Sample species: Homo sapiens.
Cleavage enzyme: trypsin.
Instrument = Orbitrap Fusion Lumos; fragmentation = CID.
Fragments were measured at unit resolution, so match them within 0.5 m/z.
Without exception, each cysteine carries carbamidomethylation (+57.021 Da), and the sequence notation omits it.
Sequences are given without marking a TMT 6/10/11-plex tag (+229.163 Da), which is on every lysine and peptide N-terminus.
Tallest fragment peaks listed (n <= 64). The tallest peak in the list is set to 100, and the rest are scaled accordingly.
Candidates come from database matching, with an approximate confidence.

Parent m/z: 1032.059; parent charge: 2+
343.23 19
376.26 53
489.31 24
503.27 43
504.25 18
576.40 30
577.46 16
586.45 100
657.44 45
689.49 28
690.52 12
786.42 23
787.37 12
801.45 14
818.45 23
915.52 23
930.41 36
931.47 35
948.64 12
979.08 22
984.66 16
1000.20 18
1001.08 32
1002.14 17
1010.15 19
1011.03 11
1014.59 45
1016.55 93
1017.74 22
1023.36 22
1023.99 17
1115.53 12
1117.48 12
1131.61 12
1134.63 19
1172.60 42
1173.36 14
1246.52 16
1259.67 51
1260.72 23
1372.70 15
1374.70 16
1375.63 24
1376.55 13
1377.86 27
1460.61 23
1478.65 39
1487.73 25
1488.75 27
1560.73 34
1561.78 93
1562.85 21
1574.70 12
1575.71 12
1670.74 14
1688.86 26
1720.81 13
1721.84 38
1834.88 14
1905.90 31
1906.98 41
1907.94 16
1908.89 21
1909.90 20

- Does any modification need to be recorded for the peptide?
  No, none to report.

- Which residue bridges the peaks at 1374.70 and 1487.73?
  Gap of 113.03 observed, consistent with residue mass 113.08 for leucine or isoleucine (L/I).

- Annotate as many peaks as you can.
  343.23: b1 | 376.26: y1 | 489.31: y2 | 503.27: b2 | 504.25: b2 13C | 576.40: y3 | 689.49: y4 | 690.52: y4 13C | 801.45: b6 | 818.45: y5 | 930.41: b7 | 1023.36: precursor-H2O²⁺ | 1023.99: precursor-NH3²⁺ | 1374.70: b11 | 1487.73: b12 | 1488.75: b12 13C | 1560.73: y13 | 1574.70: b13 | 1575.71: b13 13C | 1720.81: y14

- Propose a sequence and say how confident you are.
  LCPSGGEVSEELSLK
How sure: high, 99%
Alternative assignments: -